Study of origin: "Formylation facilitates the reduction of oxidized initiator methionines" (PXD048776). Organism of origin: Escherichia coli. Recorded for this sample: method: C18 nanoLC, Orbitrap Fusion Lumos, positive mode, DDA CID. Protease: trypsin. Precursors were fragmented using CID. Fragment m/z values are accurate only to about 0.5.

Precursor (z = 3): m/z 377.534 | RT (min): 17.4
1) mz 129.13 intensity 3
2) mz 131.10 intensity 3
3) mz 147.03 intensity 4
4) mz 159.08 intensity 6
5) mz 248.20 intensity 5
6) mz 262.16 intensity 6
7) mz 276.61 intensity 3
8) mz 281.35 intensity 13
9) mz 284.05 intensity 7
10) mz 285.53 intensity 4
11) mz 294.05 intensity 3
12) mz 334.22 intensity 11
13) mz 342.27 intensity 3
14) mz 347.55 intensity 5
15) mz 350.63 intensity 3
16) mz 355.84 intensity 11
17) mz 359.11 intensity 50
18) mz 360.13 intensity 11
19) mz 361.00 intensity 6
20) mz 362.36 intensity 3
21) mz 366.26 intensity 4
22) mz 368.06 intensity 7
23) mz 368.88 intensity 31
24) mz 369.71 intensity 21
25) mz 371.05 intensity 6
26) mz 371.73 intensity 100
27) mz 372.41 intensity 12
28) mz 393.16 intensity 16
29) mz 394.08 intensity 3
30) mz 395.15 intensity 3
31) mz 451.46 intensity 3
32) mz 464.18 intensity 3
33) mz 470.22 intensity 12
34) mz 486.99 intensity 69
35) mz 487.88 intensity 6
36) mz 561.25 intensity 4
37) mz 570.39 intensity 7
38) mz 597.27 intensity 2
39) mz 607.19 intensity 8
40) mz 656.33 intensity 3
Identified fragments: 131.10 -> a2+, 147.03 -> y1+, 159.08 -> b2+, 281.35 -> y5++, 294.05 -> y2+, 334.22 -> b7++, 371.73 -> prec-H2O+++, 393.16 -> y3+, 394.08 -> y3+ iso1, 464.18 -> y4+, 486.99 -> y9++, 561.25 -> y5+, 570.39 -> b6+
Best match: GTAKPDPAVM[Oxidation]K
Probability: 0.99
Modified residues: oxidation on M10; Calculated monoisotopic mass: 1129.5801 Da; Intensity explained: 51%; Backbone bonds with an ion: 6 of 10; Protein match: Multidrug resistance protein MdtK (mdtK, P58164); Taxon: Escherichia coli; Order not shown by the fragments: G1-T2, A3-D6